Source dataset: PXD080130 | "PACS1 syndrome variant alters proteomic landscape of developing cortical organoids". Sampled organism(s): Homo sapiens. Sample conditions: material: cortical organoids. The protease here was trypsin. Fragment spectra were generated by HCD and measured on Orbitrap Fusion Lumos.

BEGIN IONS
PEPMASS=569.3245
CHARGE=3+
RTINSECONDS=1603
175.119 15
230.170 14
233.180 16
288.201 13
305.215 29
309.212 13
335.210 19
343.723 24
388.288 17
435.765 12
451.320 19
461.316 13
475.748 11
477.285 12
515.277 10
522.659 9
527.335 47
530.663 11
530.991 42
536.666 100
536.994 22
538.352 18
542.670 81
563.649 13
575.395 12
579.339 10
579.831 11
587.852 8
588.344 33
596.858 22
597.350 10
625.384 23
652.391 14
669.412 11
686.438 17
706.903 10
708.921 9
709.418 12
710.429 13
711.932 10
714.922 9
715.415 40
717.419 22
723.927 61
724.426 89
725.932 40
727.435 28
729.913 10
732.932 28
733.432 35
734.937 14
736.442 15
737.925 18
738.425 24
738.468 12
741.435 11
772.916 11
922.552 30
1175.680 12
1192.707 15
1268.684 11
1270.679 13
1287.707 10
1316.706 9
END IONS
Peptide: [TMTpro]-RRS[Phospho]PSLSSK[TMTpro] (near certain)
Mods: a TMTpro tag on the N-terminus, phosphorylation on S3 and a TMTpro tag on K9
Calculated monoisotopic mass: 1704.9533 Da
Precursor error: -1.0 ppm
Share of listed intensity explained: 25%
Bonds covered: 7 of 8
Organism: Homo sapiens
Neutral mass: 1704.952 Da
Residues whose order the peaks leave open: P4-S5
Interpreted peaks: 451.320: y1, 538.352: y2, 625.384: y3, 738.468: y4, 922.552: y6, 461.316: b1, 309.212: b2^2, 686.438: b3-H3PO4, 343.723: b3-H3PO4^2, 435.765: b5-H3PO4^2, 475.748: b5-H2O^2, 579.339: b8-H3PO4^2, 536.666: precursor-H3PO4^3, 563.649: precursor-NH3^3, 305.215: intact tag